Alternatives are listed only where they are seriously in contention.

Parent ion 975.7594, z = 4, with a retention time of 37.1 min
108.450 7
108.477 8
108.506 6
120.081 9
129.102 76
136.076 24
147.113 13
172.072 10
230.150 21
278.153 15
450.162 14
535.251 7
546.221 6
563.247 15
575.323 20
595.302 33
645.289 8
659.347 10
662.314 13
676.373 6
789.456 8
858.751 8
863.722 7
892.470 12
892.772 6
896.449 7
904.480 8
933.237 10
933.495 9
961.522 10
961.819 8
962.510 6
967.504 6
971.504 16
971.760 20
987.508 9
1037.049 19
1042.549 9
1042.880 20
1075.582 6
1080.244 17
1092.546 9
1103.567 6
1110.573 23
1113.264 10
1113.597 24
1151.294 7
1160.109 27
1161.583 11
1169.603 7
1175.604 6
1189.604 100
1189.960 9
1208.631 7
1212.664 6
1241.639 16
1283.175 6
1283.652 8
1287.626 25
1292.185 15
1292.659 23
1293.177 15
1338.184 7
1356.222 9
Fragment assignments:
m/z 120.081: imm. F
m/z 129.102: y1-H2O
m/z 136.076: imm. Y
m/z 147.113: y1
m/z 172.072: b2
m/z 230.150: int(TK)
m/z 278.153: y2
m/z 450.162: b4
m/z 535.251: a5
m/z 546.221: b5-NH3
m/z 563.247: b5
m/z 575.323: y5
m/z 595.302: y11²⁺
m/z 645.289: b6-NH3
m/z 659.347: y12²⁺
m/z 662.314: b6
m/z 676.373: y6
m/z 789.456: y7
m/z 904.480: y8
m/z 971.504: prec-NH3⁴⁺
m/z 971.760: prec-NH3⁴⁺ isotope
m/z 987.508: b18²⁺
m/z 1037.049: b19²⁺
m/z 1042.549: y28³⁺
m/z 1042.880: y28³⁺ isotope
m/z 1080.244: y29³⁺
m/z 1092.546: y10
m/z 1110.573: b20²⁺
m/z 1113.264: y30³⁺
m/z 1113.597: y30³⁺ isotope
m/z 1160.109: b21²⁺
m/z 1189.604: y11
m/z 1241.639: b22²⁺
m/z 1283.175: b23-H2O²⁺
m/z 1283.652: b23-NH3²⁺
m/z 1287.626: b12-NH3
m/z 1356.222: b24²⁺
What it could be:
- GNYDLVLDKSAQALRSNQVFVYTKPGMDITPTVMK 99%
Modified residues: none; Error: +3.2 ppm; Intensity explained: 74%; Bonds covered: 19 of 34; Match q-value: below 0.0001; Protein: Outer membrane chaperone Skp (OmpH) (Amuc_0405, B2UND1); Protein positions: 148-182; Species: Akkermansia muciniphila; Stretches of unproven order: G1-N2, Y3-D4, D8-Q18, G26-M27, P31-V33

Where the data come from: The origin of the sample is Akkermansia muciniphila ATCC BAA-835. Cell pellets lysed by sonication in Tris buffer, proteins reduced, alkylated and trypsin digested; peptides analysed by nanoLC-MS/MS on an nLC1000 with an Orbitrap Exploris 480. The sample: strain: MucT (ATCC BAA-835); material: cells; medium: basal medium; treatment: vehicle control; time: 12 h. The digest was prepared with trypsin. The fragmentation method was HCD, and the measurements were made on Orbitrap Exploris 480.